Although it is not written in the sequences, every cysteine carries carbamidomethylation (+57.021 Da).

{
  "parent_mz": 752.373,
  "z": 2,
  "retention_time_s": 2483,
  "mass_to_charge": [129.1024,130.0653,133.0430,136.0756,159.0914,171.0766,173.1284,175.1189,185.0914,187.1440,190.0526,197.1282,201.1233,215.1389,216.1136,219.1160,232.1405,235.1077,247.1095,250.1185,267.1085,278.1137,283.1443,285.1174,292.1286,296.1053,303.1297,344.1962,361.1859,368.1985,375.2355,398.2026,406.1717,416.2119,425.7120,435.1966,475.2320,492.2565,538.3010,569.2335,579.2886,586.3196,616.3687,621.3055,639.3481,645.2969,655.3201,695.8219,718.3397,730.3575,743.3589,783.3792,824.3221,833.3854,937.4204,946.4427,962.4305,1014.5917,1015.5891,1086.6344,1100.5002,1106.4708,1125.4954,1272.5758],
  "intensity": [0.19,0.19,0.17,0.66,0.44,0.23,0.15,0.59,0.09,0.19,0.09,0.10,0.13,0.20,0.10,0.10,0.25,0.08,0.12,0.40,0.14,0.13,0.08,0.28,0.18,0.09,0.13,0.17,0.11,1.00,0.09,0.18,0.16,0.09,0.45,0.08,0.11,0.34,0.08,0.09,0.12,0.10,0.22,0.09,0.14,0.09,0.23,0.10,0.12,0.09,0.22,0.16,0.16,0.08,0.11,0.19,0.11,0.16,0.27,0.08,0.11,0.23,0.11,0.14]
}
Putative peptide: ITFYEDRAFQ[+0.9840]GR
Assignment confidence: near certain
Lower-ranked matches: -
Explained intensity: 38%; Cleavages seen: 8 of 11; Neutral mass: 1502.731 Da; Order taken from the database: F3-E5, A8-F9
Peak assignments: y1 at 175.1189 | y2 at 232.1405 | y3 at 361.1859 | y5 at 579.2886 | y6^2+ at 368.1985 | y7^2+ at 425.7120 | y10^2+ at 645.2969 | y11^2+ at 695.8219 | b2 at 215.1389 | y7-17 at 833.3854 | y8-17 at 962.4305 | y9-17 at 1125.4954 | b2-18 at 197.1282 | b3-18 at 344.1962 | a2 at 187.1440 | p-18^2+ at 743.3589 | Imm-Y at 136.0756

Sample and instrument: This one is from Homo sapiens. Lens regions homogenized and split into water-soluble, urea-soluble and urea-insoluble fractions; reduced, alkylated, trypsin-digested, STAGE-tip cleaned; nanoLC C18 90-min gradient, Q Exactive Plus, data-dependent HCD MS/MS. The sample: material: lens fiber cells; extract: urea-insoluble fraction; lens region: inner nucleus. Proteins were proteolysed with trypsin. Ions fragmented via HCD.